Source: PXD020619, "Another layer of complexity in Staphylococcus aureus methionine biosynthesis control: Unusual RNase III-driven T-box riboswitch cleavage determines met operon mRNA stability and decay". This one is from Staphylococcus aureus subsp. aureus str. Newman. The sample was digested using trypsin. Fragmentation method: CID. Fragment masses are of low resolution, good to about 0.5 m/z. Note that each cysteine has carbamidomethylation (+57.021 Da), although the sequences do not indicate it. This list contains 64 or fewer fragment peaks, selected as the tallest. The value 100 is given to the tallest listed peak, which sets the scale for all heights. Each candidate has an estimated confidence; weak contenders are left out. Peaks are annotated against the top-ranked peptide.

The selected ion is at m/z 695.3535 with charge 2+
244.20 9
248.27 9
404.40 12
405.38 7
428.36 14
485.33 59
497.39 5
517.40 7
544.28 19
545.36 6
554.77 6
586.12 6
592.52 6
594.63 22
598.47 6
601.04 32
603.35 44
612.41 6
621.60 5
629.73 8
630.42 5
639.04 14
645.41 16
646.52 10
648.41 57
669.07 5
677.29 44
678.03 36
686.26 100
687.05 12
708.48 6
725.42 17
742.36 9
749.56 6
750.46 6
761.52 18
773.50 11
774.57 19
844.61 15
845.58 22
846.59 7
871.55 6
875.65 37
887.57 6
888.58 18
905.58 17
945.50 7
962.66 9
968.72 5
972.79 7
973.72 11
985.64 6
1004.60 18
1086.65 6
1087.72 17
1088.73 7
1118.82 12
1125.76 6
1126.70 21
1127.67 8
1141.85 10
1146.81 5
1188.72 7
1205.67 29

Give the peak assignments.
244.20	y2 or a3
428.36	y4
485.33	y5
497.39	b5-H2O
603.35	y11²⁺
612.41	b6-NH3
630.42	y6-H2O
639.04	y12²⁺
648.41	y6
686.26	prec-H2O²⁺
725.42	b7-NH3
742.36	b7
761.52	y7
875.65	y8
887.57	b8-H2O
888.58	b8-NH3
905.58	b8
945.50	b9-NH3
962.66	b9
1004.60	y9
1188.72	y11-NH3
1205.67	y11

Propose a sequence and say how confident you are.
1) LASNENLYGPSPK	0.99